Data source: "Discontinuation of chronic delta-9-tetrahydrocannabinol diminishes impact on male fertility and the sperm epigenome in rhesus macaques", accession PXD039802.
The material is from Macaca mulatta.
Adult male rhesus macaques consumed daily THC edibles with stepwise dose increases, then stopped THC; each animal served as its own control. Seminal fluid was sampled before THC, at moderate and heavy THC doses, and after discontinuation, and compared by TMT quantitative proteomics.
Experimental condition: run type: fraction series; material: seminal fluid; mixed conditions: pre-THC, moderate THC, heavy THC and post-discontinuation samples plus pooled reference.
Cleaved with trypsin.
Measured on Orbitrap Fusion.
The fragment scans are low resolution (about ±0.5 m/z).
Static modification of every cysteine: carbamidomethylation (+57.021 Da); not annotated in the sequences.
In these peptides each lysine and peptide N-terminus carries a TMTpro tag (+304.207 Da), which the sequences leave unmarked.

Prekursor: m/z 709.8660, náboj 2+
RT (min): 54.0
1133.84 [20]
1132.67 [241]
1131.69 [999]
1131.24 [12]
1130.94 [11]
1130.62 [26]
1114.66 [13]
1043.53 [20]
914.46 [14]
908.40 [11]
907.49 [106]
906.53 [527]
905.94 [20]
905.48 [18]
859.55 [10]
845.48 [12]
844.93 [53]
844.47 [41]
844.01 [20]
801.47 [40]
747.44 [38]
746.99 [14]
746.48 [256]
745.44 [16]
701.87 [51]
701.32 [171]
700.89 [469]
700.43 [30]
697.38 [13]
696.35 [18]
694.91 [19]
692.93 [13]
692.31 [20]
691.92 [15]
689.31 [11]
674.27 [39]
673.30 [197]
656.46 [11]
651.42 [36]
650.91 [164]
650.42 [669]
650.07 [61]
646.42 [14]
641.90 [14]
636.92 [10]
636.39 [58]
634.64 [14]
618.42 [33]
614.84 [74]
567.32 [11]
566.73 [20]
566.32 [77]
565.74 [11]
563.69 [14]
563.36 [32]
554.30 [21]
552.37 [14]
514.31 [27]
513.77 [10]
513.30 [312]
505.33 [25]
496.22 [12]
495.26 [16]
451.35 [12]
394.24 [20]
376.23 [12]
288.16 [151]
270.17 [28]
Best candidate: AELQCPQPAT
Estimated probability: 0.99
Competing matches: none found
PTMs: only the fixed ones
Calculated monoisotopic mass: 1417.7196 Da
Mass error: -1.5 ppm
Bond coverage: 5 of 9
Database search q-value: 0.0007
Precursor neutral mass: 1417.717 Da
Termini: one end was not made by the enzyme
What each peak is: 1131.69 (b7), 906.53 (b5), 700.89 (precursor-H2O++), 513.30 (y5), 746.48 (b4), 1132.67 (b7 M+1), 673.30 (y6), 288.16 (y3), 907.49 (b5 M+1), 801.47 (y7), 674.27 (y6 M+1), 618.42 (b3), 270.17 (y3-H2O), 505.33 (b2)